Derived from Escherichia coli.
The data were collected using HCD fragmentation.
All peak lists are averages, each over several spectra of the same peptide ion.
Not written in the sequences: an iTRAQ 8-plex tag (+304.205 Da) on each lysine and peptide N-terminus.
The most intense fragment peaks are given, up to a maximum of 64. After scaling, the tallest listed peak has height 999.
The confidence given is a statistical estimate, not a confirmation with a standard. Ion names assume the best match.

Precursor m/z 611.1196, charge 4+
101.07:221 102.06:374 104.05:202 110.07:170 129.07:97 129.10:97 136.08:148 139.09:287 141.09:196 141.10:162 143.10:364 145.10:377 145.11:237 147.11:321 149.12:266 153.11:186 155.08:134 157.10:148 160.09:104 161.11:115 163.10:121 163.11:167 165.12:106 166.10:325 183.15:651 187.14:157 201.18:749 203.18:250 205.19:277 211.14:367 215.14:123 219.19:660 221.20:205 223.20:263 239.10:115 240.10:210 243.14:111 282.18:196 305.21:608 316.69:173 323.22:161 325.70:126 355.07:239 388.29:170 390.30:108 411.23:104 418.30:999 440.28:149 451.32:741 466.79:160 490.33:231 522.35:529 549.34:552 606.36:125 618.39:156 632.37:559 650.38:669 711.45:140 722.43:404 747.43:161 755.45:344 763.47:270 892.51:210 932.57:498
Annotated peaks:
mz,ion
101.07,imm(Q)
102.06,imm(E)
104.05,imm(M)
282.18,internal-PLA
305.21,intact tag
390.30,a1+
411.23,internal-PLAE
418.30,b1+
451.32,y1+
466.79,y6++
522.35,y2+
549.34,b2+
618.39,internal-QGK
632.37,b3-H2O+
650.38,b3+
711.45,y8++
722.43,y4+
747.43,internal-EQGK
755.45,b8++
763.47,b4+
892.51,b5+
932.57,y6+
Plausible peptides:
#1 LMTLEQGKPLAEAK (very high, 99%)
Theoretical neutral mass: 2440.4491 Da
Source protein: Succinate-semialdehyde dehydrogenase [NADP(+)] GabD (gabD, P25526)
Order not fixed by the main ion series: G7-K8, P9-L10, A11-E12